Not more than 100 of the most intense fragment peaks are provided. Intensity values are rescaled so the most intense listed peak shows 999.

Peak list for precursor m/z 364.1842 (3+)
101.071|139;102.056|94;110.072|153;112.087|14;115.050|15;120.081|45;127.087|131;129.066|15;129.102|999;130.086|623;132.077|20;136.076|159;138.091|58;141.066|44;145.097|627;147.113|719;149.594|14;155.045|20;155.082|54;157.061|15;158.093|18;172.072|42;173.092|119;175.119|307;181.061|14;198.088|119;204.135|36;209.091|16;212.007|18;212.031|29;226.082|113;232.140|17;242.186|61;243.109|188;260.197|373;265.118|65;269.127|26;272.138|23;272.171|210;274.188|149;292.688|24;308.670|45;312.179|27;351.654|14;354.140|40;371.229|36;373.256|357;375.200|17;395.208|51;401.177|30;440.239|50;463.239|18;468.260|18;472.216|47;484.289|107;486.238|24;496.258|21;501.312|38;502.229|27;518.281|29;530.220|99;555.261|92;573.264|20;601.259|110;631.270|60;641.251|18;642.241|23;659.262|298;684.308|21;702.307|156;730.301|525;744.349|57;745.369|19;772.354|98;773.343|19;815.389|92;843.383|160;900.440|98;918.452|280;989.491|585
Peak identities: y1 +K 147.113; y2 +L 260.197; y4 +EE 518.281; y6²⁺ +RD 395.208; y7 +E 918.452; y8 +A 989.491; b2 +TA 173.092; b5 +ERD 573.264; b6 +E 702.307; b6²⁺ 351.654; y1-H2O 129.102; y1-NH3 130.086; y2-H2O 242.186; y3-H2O 371.229; y7-H2O 900.440; b2-H2O 155.082; a2 145.097; ERD internal 401.177; AERD internal 472.216; ERDE internal 530.220; imm. E 102.056; imm. R-NH3 112.087
ID: TAERDEELK
ID confidence: firm, 99%
Lower-ranked matches: nothing close
Chemical formula: C44H75N13O19; Monoisotopic mass: 1089.5302 Da; Explained intensity: 53%; From protein: Uncharacterized protein YwdI (ywdI, P39617); Residues: 21-29; Species: Bacillus subtilis; Observed mass: 1089.531 Da

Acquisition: Origin (species): Bacillus subtilis subsp. subtilis str. 168. enzyme=trypsin. MS used: Q Exactive.